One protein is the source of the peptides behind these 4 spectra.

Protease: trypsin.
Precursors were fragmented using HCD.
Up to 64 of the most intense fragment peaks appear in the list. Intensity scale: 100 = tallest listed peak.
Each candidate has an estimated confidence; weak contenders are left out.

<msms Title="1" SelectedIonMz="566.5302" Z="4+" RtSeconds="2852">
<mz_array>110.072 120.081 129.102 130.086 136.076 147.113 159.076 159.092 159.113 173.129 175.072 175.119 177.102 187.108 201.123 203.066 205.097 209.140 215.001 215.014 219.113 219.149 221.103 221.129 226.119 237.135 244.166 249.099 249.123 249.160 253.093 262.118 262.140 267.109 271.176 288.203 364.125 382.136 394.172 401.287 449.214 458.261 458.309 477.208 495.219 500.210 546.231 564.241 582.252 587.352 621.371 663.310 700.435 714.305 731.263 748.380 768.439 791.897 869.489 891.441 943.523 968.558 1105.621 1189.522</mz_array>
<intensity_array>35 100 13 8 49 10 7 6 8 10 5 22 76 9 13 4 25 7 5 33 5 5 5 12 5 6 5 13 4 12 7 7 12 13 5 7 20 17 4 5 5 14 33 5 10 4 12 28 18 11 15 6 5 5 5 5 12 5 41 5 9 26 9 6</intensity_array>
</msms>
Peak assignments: imm H = 110.072 | imm F = 120.081 | imm Y = 136.076 | internal-SV-CO = 159.113 | internal-LS-CO = 173.129 | internal-SS = 175.072 | y1 = 175.119 | internal-SV = 187.108 | internal-LS = 201.123 | internal-SD = 203.066 | internal-HV-CO = 209.140 | internal-TF-CO = 221.129 | internal-HV = 237.135 | b2-H2O = 249.099 | internal-TF = 249.123 | internal-HD = 253.093 | b2 = 267.109 | y2-NH3 = 271.176 | y2 = 288.203 | b3-H2O = 364.125 | b3 = 382.136 | y3 = 401.287 | y4 = 458.309 | b4-H2O = 477.208 | b4 = 495.219 | b5-H2O = 564.241 | b5 = 582.252 | y5 = 621.371 | b6-H2O = 663.310 | y13^2 = 748.380 | y6 = 768.439 | y14^2 = 791.897 | y7 = 869.489 | y8 = 968.558 | y9 = 1105.621
Peptide call: EHDLSVSSDSTHVTFYGLLR, probability 99%

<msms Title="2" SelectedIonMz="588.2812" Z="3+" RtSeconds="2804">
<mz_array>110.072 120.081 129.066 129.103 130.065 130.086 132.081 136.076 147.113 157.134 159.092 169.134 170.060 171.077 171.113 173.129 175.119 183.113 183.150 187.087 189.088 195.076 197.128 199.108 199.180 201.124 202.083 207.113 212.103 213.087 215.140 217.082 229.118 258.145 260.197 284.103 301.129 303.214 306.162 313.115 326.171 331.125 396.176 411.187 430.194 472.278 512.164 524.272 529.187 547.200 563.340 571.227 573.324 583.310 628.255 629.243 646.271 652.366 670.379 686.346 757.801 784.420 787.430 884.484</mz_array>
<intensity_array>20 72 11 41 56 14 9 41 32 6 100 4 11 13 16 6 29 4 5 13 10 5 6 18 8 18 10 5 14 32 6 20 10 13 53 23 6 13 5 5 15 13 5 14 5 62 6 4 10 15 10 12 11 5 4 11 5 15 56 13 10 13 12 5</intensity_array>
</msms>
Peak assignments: imm F = 120.081 | y1-H2O = 129.103 | y1-NH3 = 130.086 | y1 = 147.113 | imm W = 159.092 | internal-PT-CO = 171.113 | a2 = 189.088 | internal-PT = 199.108 | internal-EV-CO = 201.124 | internal-NS = 202.083 | internal-NP = 212.103 | internal-PD = 213.087 | b2 = 217.082 | internal-EV = 229.118 | y2 = 260.197 | internal-WN = 301.129 | b3-H2O = 313.115 | internal-PDI = 326.171 | b3 = 331.125 | internal-PTPD = 411.187 | internal-NSEV = 430.194 | y4 = 472.278 | internal-PTPDI = 524.272 | b5-H2O = 529.187 | b5 = 547.200 | y5 = 573.324 | b6-H2O = 628.255 | b6-NH3 = 629.243 | b6 = 646.271 | y6-H2O = 652.366 | y6 = 670.379 | y7 = 784.420
Peptide call: TDNSEVFWNPTPDIK, probability 99%

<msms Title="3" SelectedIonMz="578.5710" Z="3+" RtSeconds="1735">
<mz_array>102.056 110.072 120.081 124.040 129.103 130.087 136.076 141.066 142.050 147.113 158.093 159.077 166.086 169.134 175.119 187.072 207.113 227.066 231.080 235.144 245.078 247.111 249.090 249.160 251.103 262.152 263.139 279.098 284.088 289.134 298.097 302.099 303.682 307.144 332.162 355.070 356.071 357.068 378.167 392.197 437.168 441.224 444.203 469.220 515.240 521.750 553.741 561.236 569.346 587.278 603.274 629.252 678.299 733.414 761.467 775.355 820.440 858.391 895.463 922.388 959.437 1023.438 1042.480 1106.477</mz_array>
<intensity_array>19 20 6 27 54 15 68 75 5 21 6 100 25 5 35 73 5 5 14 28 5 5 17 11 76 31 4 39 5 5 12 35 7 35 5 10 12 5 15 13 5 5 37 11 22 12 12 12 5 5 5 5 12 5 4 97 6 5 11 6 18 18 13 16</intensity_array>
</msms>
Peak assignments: imm E = 102.056 | imm H = 110.072 | y1-H2O = 129.103 | y1-NH3 = 130.087 | imm Y = 136.076 | y1 = 147.113 | a2 = 159.077 | b2 = 187.072 | internal-ED-H2O = 227.066 | internal-M[+15.9949]T-H2O = 231.080 | internal-YV-CO = 235.144 | internal-ED = 245.078 | internal-VM[+15.9949] = 247.111 | internal-M[+15.9949]T = 249.090 | internal-DY-CO = 251.103 | internal-YV = 263.139 | internal-DY = 279.098 | b3-H2O = 284.088 | y2-H2O = 289.134 | internal-HC[+57.0215] = 298.097 | b3 = 302.099 | y2 = 307.144 | internal-PYA = 332.162 | internal-DYV = 378.167 | y3 = 444.203 | internal-PYAH = 469.220 | y4 = 515.240 | internal-PYAHC[+57.0215] = 629.252 | y5 = 678.299 | y6 = 775.355 | y7-CH4SO = 858.391 | y7 = 922.388 | y8-CH4SO = 959.437 | y8 = 1023.438 | y9-CH4SO = 1106.477
Peptide call: GEDYVM[+15.9949]TM[+15.9949]PYAHC[+57.0215]K, probability 99%

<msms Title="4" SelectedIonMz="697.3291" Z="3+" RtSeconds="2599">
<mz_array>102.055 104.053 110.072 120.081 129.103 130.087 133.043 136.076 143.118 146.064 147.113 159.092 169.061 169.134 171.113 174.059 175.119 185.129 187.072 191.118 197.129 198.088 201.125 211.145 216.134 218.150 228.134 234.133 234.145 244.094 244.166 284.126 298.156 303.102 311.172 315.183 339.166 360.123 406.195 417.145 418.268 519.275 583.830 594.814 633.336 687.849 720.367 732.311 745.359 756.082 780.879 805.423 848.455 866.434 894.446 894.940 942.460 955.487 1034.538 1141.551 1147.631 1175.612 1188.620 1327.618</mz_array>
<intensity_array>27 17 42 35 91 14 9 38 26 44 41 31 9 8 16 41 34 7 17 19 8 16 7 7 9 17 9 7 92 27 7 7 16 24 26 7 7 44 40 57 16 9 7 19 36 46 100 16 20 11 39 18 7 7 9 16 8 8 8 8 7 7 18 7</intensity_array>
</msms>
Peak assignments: imm E = 102.055 | imm M = 104.053 | y1-H2O = 129.103 | y1-NH3 = 130.087 | a1 = 146.064 | y1 = 147.113 | internal-EG-H2O = 169.061 | b1 = 174.059 | internal-LA = 185.129 | internal-EG = 187.072 | internal-SL = 201.125 | y2-H2O = 216.134 | internal-GGL = 228.134 | y2 = 234.145 | internal-EGG = 244.094 | internal-GEP = 284.126 | b2 = 303.102 | b3 = 360.123 | y4 = 406.195 | b4 = 417.145 | y5 = 519.275 | y11^2 = 594.814 | y13^2 = 687.849 | y14^2 = 745.359 | y15^2 = 780.879 | y18^2 = 894.446 | y18^2+i = 894.940 | y11 = 1188.620
Peptide call: [+42.0106]-MEGGLADGEPDRTSLLGDSK, probability 99%
Probable co-eluting peptide: AVYHNM[+15.9949]PLIWKPGYLDR, 3+, precursor 697.03. Ions: b2 = 171.113 | y1 = 175.119 | y6 = 720.367 | b6 = 732.311 | y8 = 1034.538 | y9 = 1147.631

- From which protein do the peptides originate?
  Oxysterol-binding protein-related protein 8 (OSBPL8, Q9BZF1, Homo sapiens).

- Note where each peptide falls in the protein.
  MEGGLADGEPDRTSLLGDSK (1-20), EHDLSVSSDSTHVTFYGLLR (280-299), GEDYVMTMPYAHCK (563-576), TDNSEVFWNPTPDIK (650-664).

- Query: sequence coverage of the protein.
  8% (69 of 889 residues).